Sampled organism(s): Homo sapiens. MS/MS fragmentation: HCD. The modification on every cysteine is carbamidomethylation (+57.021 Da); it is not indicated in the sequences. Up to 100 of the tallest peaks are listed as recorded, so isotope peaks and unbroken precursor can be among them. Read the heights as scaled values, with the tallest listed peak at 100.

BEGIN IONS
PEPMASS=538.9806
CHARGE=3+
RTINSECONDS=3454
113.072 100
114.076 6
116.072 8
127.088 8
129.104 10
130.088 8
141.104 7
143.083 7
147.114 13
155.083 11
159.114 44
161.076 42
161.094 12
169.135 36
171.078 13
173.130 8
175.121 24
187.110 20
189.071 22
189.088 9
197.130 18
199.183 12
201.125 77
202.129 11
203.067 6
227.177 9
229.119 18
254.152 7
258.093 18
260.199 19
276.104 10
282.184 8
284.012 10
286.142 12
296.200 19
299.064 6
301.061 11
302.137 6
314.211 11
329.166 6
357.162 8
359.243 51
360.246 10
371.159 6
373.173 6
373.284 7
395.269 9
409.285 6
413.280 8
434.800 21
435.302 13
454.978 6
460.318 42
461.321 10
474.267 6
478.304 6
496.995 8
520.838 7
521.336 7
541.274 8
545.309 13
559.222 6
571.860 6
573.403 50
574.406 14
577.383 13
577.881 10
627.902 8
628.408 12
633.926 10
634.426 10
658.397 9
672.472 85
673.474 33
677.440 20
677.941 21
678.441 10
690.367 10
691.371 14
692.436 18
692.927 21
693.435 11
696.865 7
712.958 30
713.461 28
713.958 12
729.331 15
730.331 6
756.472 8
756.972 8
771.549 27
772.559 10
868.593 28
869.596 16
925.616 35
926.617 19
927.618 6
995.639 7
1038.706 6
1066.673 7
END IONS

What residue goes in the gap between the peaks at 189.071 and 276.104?
Here the gap is 87.033, a match for serine (S) with its residue mass of 87.032.

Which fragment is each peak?
y1 = 147.114 | y2 = 260.199 | y3 = 373.284 | y4 = 460.318 | y5 = 573.403 | y6 = 672.472 | y8 = 868.593 | y8++ = 434.800 | y9 = 925.616 | y10 = 1038.706 | b2 = 189.071 | b3 = 276.104 | y1-H2O = 129.104 | y1-NH3 = 130.088 | b3-H2O = 258.093 | b4-H2O = 357.162 | b6-H2O = 559.222 | b8-H2O = 729.331 | a2 = 161.076 | int GPV = 254.152 | int DLG = 286.142 | int PVV = 296.200 | int VSD = 302.137 | int LSL = 314.211 | int SDLG = 373.173 | int PVVL = 409.285 | int VLSL = 413.280 | y8++ isotope = 435.302 | y4 isotope = 461.321 | y5 isotope = 574.406 | y6 isotope = 673.474 | b8-H2O isotope = 730.331 | y8 isotope = 869.596 | y9 isotope = 926.617 | y9 2nd isotope = 927.618

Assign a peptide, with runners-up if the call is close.
GMSVSDLGPVVLSLLK [99%]

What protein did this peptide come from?
NmrA-like family domain-containing protein 1 (NMRAL1, Q9HBL8), residues 187 to 202.

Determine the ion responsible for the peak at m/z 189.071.
m/z 189.071 corresponds to b2, i.e. the first 2 residues (GM), charge 1+.